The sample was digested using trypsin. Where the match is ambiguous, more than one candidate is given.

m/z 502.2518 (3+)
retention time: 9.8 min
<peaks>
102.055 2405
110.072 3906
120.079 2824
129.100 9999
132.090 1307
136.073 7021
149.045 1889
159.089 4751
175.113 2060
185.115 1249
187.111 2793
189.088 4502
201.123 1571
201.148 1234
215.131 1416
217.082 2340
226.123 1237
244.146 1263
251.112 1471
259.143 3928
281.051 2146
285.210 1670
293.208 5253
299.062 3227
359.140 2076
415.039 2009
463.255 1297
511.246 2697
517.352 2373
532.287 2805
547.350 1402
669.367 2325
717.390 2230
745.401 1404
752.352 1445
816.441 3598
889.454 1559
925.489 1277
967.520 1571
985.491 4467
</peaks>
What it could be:
1. SEYSLTQHLANNK (60%)
Neutral mass: 1503.734 Da
Interpreted peaks: Imm-E = 102.055, Imm-H = 110.072, Imm-Y = 136.073, a2 = 189.088, b2 = 217.082, y8 2+ = 463.255, y8 = 925.489